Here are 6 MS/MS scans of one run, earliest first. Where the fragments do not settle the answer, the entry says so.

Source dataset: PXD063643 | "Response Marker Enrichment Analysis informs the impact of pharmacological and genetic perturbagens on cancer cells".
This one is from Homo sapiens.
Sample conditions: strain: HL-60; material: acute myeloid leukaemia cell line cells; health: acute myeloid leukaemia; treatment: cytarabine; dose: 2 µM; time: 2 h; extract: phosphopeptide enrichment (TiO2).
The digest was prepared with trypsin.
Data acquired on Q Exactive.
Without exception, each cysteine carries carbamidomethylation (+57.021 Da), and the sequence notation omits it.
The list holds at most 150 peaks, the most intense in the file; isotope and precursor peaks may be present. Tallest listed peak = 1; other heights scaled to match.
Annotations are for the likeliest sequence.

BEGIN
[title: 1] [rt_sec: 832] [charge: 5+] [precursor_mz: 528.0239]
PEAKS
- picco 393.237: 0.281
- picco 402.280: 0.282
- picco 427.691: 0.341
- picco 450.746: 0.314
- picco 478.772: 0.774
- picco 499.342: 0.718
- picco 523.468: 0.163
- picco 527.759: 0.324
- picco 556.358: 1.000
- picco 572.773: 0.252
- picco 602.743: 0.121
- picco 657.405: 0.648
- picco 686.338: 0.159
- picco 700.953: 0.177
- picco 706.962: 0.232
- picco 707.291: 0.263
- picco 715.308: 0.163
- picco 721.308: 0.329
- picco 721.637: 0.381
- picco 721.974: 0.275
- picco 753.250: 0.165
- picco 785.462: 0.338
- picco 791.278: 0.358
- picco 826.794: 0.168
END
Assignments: 402.280: y3 +VKR | 499.342: y4 +P | 556.358: y5 +G | 657.405: y6 +T | 785.462: y8 +GA | 393.237: y8²⁺ | 450.746: y9²⁺ +N[Deamidated] | 572.773: y11²⁺ +DE
Best hit: T[Phospho]KFASDDEHDEHDEN[Deamidated]GATGPVKR 85%; anything else 15%
Mods: phosphorylation on T1 and deamidation on N15; Measured neutral mass: 2635.083 Da; Residues whose order the peaks leave open: T1-H12, D13-E14, G16-A17, V21-R23

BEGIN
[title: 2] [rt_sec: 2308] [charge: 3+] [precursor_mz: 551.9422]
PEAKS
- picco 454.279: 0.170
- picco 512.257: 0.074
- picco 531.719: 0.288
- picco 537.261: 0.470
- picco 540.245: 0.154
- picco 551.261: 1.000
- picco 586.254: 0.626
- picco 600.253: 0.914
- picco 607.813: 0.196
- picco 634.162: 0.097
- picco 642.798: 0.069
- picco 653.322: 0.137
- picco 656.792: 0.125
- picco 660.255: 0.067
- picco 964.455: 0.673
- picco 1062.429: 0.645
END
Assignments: 660.255: b5 | 1062.429: b9 | 531.719: b9²⁺ | 600.253: b10²⁺ +H | 656.792: b11²⁺ +I | 964.455: b9-H3PO4 | 607.813: b11-H3PO4²⁺
Best hit: RHS[Phospho]AQLSSDHIIPL 40%; RHSAQLS[Phospho]SDHIIPL 20%; anything else 40%
Too few site-determining ions to place the modification firmly.
Measured neutral mass: 1652.805 Da

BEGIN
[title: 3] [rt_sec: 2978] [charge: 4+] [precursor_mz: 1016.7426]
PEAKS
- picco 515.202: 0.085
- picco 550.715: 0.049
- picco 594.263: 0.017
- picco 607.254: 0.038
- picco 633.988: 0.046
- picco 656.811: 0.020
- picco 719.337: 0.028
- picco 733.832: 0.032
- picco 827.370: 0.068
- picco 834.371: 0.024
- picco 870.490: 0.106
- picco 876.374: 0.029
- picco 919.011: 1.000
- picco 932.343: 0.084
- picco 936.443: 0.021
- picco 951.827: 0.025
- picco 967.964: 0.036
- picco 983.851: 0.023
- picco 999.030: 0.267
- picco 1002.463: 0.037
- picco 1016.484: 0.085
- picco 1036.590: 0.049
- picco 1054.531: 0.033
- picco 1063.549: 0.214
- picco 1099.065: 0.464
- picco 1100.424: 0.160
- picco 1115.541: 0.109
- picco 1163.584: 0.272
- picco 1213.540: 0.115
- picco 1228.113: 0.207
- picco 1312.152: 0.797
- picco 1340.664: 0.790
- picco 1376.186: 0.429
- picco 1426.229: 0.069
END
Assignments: 1036.590: y10 | 870.490: y16²⁺ | 919.011: y17²⁺ +P | 999.030: y18²⁺ +C | 1063.549: y19²⁺ +E | 1099.065: y20²⁺ +A | 1163.584: y21²⁺ +E | 1228.113: y22²⁺ +E | 1312.152: y24²⁺ +PA | 1340.664: y25²⁺ +G | 1376.186: y26²⁺ +A | 932.343: b9 | 1100.424: b11 +PA | 1054.531: y19-H2O²⁺ | 719.337: b8-H3PO4 | 834.371: b9-H3PO4 | 1002.463: b11-H3PO4 | 1115.541: b12-H3PO4 | 1016.484: p⁴⁺
Best hit: APES[Phospho]PPSADPALVAGPAEEAECPPPRQPQPAQNVLAAPR with an M+1 precursor 70%; APESPPS[Phospho]ADPALVAGPAEEAECPPPRQPQPAQNVLAAPR with an M+1 precursor 15%
Too few site-determining ions to place the modification firmly.
Measured neutral mass: 4062.941 Da (M+1 peak)

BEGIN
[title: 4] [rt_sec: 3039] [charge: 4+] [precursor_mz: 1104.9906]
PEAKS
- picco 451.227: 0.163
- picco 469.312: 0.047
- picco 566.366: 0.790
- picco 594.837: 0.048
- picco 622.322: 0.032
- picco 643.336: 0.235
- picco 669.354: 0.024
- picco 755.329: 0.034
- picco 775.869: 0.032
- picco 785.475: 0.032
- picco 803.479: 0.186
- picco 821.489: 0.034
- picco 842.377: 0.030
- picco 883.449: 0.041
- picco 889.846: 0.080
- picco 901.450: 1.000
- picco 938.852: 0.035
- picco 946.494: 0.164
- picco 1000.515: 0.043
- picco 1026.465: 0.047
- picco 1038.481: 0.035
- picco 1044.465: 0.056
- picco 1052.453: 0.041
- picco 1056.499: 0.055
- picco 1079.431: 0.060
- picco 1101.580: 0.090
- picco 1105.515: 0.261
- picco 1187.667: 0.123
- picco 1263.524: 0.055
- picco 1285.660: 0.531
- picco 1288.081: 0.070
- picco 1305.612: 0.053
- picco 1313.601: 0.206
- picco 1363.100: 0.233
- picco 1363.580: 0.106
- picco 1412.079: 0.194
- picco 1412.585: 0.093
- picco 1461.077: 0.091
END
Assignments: 469.312: y4 | 566.366: y5 +P | 901.450: y8 +PGT[Phospho] | 451.227: y8²⁺ | 1000.515: y9 +V | 1101.580: y10 +T | 1285.660: y12 +PS | 643.336: y12²⁺ | 803.479: y8-H3PO4 | 883.449: y8-H2O | 1187.667: y12-H3PO4 | 1288.081: y24-NH3²⁺
Best hit: VLPS[Phospho]ISLS[Phospho]PGPQPPKS[Phospho]PGPHSEEEDEAEPSTVPGT[Phospho]PPPKK 15%; VLPSIS[Phospho]LS[Phospho]PGPQPPKS[Phospho]PGPHSEEEDEAEPSTVPGT[Phospho]PPPKK 15%; VLPSISLS[Phospho]PGPQPPKS[Phospho]PGPHS[Phospho]EEEDEAEPSTVPGT[Phospho]PPPKK 10%; anything else 60%
Too few site-determining ions to place the modification firmly.
Measured neutral mass: 4415.933 Da

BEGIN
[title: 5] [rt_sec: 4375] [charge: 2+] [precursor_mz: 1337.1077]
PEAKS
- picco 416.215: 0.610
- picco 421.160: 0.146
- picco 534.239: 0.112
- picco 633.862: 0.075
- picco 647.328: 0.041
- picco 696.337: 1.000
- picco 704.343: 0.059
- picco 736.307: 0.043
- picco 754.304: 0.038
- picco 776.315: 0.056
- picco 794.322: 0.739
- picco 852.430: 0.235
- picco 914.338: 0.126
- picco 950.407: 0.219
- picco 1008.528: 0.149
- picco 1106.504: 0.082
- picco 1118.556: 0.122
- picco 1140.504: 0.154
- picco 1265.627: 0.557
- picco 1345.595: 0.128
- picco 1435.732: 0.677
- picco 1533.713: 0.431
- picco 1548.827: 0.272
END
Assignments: 794.322: y8 | 950.407: y10 +GV | 1106.504: y12 +GV | 1533.713: y16 | 754.304: b7 | 914.338: b8 +C | 1140.504: b10 +LL | 776.315: y8-H2O | 852.430: y10-H3PO4 | 1008.528: y12-H3PO4 | 1265.627: y14-H3PO4 | 1345.595: y14-H2O | 1435.732: y16-H3PO4 | 1548.827: y17-H3PO4 | 534.239: int(PYCL) | 647.328: int(PYCLL) | 704.343: int(PYCLLG)
Best hit: SGFSDPYCLLGIEQGVGVPGGS[Phospho]PGSR 65%; SGFSDPYCLLGIEQGVGVPGGSPGS[Phospho]R 25%
Too few site-determining ions to place the modification firmly.
Measured neutral mass: 2672.201 Da

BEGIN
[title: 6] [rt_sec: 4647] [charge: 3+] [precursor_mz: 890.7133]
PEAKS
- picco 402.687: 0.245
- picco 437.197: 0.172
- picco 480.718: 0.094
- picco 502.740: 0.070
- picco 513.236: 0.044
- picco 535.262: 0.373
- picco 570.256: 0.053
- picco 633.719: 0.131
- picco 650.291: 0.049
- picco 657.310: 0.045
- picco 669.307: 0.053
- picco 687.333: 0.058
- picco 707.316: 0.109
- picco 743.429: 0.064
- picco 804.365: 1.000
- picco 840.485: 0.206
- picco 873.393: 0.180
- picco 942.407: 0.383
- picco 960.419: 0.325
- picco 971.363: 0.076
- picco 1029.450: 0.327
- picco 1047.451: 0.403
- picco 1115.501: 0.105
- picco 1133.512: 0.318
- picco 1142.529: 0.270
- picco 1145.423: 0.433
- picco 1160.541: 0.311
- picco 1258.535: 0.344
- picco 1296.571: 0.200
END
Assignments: 535.262: y4 | 650.291: y5 +D | 707.316: y6 +G | 804.365: y7 +P | 402.687: y7²⁺ | 971.363: y8 +S[Phospho] | 1145.423: y10 +SS | 1258.535: y11 +L | 687.333: b8 | 873.393: y8-H3PO4 | 437.197: y8-H3PO4²⁺ | 960.419: y9-H3PO4 | 480.718: y9-H3PO4²⁺ | 1047.451: y10-H3PO4 | 1160.541: y11-H3PO4 | 513.236: b6-H2O | 570.256: b7-H2O | 669.307: b8-H2O
Best hit: SESGGLGVSM[Oxidation]VEYVLSSS[Phospho]PGDSCLR with an M+1 precursor 90%
Mods: oxidation on M10 and phosphorylation on S18; Measured neutral mass: 2669.118 Da (M+1 peak); Residues whose order the peaks leave open: S1-V8, S9-V14, S22-R25